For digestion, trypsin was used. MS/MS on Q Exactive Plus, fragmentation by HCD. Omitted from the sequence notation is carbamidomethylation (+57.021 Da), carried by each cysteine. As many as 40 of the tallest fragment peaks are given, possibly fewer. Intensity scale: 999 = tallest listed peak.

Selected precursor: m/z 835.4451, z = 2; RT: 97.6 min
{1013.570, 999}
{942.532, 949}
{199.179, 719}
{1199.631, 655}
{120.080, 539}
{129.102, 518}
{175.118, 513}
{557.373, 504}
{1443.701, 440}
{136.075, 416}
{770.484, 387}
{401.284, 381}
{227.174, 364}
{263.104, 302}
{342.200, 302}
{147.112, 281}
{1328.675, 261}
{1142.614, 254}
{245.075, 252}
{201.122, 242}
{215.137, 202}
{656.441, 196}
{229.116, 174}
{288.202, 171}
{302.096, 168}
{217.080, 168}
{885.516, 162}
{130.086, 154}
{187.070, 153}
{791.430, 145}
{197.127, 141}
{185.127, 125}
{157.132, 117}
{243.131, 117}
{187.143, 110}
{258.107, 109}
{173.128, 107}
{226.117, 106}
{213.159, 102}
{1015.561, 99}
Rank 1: LLDEGQ(deam)AGDNVGVLLR
Reliability: 99%
Modifications: deamidation on Q6
Formula: C71H120N20O26
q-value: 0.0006
Precursor neutral mass: 1668.876 Da
Explained peaks: 175.118 y1 | 187.070 int EG | 199.179 a2 | 201.122 int LD-CO | 213.159 int VL | 217.080 int DE-CO | 227.174 b2 | 229.116 int LD | 245.075 int DE | 258.107 int GQ(deam)A | 288.202 y2 | 302.096 int DEG | 342.200 b3 | 401.284 y3 | 557.373 y5 | 656.441 y6 | 770.484 y7 | 885.516 y8 | 942.532 y9 | 1013.570 y10 | 1142.614 y11 | 1199.631 y12 | 1328.675 y13 | 1443.701 y14